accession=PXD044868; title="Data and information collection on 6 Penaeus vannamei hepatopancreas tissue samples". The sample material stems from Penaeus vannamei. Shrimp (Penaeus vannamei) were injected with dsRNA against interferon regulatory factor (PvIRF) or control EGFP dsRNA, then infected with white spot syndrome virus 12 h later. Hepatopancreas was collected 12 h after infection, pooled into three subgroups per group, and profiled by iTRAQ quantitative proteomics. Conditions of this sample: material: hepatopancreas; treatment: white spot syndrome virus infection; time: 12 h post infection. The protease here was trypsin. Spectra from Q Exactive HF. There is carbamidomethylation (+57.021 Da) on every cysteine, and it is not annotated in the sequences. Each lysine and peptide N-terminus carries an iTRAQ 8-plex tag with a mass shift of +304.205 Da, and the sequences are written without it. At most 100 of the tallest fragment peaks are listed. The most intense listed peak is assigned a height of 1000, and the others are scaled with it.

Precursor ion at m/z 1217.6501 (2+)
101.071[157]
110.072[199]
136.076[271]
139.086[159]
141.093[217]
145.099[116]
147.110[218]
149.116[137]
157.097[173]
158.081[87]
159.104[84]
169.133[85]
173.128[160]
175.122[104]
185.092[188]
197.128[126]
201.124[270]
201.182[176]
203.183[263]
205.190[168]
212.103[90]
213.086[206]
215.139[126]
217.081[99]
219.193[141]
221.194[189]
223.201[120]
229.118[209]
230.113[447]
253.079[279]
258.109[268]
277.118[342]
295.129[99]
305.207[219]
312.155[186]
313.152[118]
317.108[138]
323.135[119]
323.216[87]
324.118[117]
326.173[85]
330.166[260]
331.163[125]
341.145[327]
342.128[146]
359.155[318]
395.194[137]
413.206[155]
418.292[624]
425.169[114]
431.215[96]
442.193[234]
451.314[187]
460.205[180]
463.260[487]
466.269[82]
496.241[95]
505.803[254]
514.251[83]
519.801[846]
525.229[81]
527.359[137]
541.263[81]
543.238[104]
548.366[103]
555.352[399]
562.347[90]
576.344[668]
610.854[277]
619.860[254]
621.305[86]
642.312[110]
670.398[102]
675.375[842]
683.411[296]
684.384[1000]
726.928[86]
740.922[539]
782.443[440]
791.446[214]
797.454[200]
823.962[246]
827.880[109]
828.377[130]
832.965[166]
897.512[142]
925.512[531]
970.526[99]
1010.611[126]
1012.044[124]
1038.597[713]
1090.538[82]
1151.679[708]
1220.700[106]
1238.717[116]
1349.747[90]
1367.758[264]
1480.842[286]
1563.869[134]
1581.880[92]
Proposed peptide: LHQNQIISELTTQETVEF (99%)
Chemical formula: C100[13C]7H172N27[15N]O36 | Calculated monoisotopic mass: 2433.2694 Da | Error: +6.7 ppm | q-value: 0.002 | Protein match: Peptidase M28 domain-containing protein (C7M84_012066, A0A423SZU1) | Residues: 283-300 | Precursor neutral mass: 2433.286 Da | Termini: one end was not made by the enzyme | Order not shown by the fragments: T12-E14, T15-V16, E17-F18
Assignments: 101.071 is immonium Q, 110.072 is immonium H, 277.118 is y2-H2O, 295.129 is y2, 312.155 is ISE-H2O internal, 313.152 is TTQ-H2O internal, 330.166 is ISE internal, 331.163 is TTQ internal, 341.145 is TQE-H2O internal, 359.155 is TQE internal, 418.292 is b1, 431.215 is SELT internal, 460.205 is TTQE internal, 527.359 is a2, 555.352 is b2, 675.375 is b9-H2O 2+, 683.411 is b3, 684.384 is b9 2+, 740.922 is b10 2+, 782.443 is b11-H2O 2+, 791.446 is b11 2+, 797.454 is b4, 832.965 is b12-H2O 2+, 897.512 is a5, 925.512 is b5, 970.526 is b14 2+, 1012.044 is b15-H2O 2+, 1038.597 is b6, 1151.679 is b7, 1220.700 is b8-H2O, 1238.717 is b8, 1349.747 is b9-H2O, 1367.758 is b9, 1480.842 is b10, 1563.869 is b11-H2O, 1581.880 is b11